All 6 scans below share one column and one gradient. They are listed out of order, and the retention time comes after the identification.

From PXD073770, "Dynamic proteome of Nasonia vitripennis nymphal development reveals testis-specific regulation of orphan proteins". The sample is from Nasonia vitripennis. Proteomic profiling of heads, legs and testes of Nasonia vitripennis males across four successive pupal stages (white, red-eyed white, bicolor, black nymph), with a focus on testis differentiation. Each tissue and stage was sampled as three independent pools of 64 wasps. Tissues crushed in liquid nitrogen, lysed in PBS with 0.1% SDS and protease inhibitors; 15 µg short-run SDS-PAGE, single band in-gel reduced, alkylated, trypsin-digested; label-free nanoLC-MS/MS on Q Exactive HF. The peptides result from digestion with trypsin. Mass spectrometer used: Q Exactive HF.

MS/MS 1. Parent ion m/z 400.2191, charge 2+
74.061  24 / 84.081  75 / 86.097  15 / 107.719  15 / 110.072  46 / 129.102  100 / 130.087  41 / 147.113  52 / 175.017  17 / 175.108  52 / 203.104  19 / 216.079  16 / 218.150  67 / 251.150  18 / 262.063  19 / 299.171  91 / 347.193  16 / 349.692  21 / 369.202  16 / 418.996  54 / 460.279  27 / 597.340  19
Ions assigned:
147.113	y1
218.150	y2
347.193	y3
460.279	y4
597.340	y5
299.171	y5 2+
349.692	y6 2+
203.104	b2
129.102	y1-H2O
130.087	y1-NH3
74.061	a1
175.108	a2
251.150	internal HI
84.081	imm(K-NH3)
86.097	imm(L/I)
110.072	imm(H)
Proposed peptide: TTHIEAK
Confidence: very high
Elution time: 4.9 minutes

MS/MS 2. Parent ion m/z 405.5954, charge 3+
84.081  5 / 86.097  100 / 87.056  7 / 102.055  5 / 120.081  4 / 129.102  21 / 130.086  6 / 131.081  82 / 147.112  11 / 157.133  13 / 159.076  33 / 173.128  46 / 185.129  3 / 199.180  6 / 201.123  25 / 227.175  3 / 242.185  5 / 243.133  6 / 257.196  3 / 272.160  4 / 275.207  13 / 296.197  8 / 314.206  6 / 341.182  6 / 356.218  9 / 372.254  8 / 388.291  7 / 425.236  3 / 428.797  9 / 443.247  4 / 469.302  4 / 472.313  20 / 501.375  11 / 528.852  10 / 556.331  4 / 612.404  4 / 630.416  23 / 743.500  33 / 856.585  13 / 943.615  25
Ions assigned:
147.112	y1
275.207	y2
388.291	y3
501.375	y4
630.416	y5
743.500	y6
372.254	y6 2+
856.585	y7
428.797	y7 2+
943.615	y8
472.313	y8 2+
528.852	y9 2+
159.076	b2
272.160	b3
129.102	y1-H2O
130.086	y1-NH3
257.196	y2-H2O
612.404	y5-H2O
341.182	b4-H2O
131.081	a2
157.133	internal AI-CO
173.128	internal IS-CO
185.129	internal AI
199.180	internal LL-CO
201.123	internal IS
227.175	internal LL
242.185	internal LK
243.133	internal LE
296.197	internal ISL-H2O
314.206	internal ISL
356.218	internal LLE
443.247	internal SLLE
469.302	internal LLEL
84.081	imm(K-NH3)
86.097	imm(L/I)
102.055	imm(E)
Proposed peptide: SAISLLELLKK
Confidence: very high
Elution time: 77.8 minutes

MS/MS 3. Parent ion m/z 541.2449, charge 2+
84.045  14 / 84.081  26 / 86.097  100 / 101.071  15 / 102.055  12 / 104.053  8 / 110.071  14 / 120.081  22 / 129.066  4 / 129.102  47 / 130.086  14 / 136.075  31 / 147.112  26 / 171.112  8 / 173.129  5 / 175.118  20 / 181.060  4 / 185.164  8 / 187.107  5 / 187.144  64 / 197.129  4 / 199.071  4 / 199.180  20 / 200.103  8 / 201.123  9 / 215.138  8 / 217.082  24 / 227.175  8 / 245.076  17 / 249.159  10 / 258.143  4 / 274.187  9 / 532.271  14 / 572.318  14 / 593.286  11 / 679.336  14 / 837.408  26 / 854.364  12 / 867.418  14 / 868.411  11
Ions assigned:
175.118	y1
274.187	y2
532.271	y4
679.336	y5
837.408	y7
245.076	b2
217.082	a2
84.045	imm(E-H2O)
102.055	imm(E)
120.081	imm(F)
Proposed peptide: DEGTFEEVR
Confidence: very high
Elution time: 36.2 minutes

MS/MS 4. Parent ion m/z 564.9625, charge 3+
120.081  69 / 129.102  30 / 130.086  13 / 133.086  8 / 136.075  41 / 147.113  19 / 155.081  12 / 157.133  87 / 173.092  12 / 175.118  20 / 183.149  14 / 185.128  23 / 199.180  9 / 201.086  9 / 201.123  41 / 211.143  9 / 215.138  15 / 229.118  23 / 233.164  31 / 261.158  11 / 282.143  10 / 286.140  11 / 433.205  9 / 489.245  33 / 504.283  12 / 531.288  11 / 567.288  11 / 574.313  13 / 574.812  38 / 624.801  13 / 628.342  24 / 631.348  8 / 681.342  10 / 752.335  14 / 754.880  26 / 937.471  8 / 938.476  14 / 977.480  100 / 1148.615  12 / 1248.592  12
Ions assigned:
175.118	y1
752.335	y5
977.480	y7
489.245	y7 2+
567.288	y9 2+
1248.592	y10
624.801	y10 2+
681.342	y11 2+
754.880	y12 2+
185.128	b2
157.133	a2
201.123	internal LD-CO
229.118	internal LD
233.164	internal IF-CO
261.158	internal IF
286.140	internal LDG
433.205	internal FLDG
120.081	imm(F)
Proposed peptide: AIFLDGVPKDEFWR
Confidence: very high
Elution time: 78.1 minutes

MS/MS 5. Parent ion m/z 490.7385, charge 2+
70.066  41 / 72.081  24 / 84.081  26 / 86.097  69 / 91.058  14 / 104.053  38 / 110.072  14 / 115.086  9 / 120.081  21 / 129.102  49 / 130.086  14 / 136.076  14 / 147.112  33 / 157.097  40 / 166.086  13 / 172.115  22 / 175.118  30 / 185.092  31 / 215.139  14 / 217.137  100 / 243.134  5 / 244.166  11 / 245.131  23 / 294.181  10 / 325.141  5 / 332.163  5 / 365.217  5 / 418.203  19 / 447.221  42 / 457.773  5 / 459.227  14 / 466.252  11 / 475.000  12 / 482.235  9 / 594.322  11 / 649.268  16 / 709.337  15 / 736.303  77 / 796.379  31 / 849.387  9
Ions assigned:
147.112	y1
294.181	y2
365.217	y3
594.322	y5
796.379	y7
447.221	y8 2+
185.092	b2
129.102	y1-H2O
130.086	y1-NH3
157.097	a2
70.066	imm(P)
84.081	imm(K-NH3)
120.081	imm(F)
Proposed peptide: SPSDTQAFK
Confidence: very high
Elution time: 18.8 minutes

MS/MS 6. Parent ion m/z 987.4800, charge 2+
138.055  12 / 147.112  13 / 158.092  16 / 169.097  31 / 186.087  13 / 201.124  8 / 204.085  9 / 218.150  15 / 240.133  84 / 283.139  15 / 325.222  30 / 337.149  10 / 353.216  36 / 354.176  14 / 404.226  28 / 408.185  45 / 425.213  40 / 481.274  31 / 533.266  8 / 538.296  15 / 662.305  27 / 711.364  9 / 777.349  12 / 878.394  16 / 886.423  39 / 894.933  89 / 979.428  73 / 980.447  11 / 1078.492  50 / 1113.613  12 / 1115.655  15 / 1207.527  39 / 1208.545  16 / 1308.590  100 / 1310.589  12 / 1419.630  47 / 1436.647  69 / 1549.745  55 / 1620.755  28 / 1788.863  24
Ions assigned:
147.112	y1
218.150	y2
404.226	y3
533.266	y4
662.305	y5
777.349	y6
878.394	y7
979.428	y8
1078.492	y9
1207.527	y10
1308.590	y11
1436.647	y12
1549.745	y13
1620.755	y14
1788.863	y16
894.933	y16 2+
186.087	b2
283.139	b3
354.176	b4
425.213	b5
538.296	b6
201.124	y2-NH3
1419.630	y12-NH3
886.423	y16-NH3 2+
337.149	b4-NH3
408.185	b5-NH3
158.092	a2
169.097	internal AP
240.133	internal APA
353.216	internal PAAL
481.274	internal PAALQ
Proposed peptide: NAPAALQTEVTTDEEWAK
Confidence: very high
Elution time: 61.8 minutes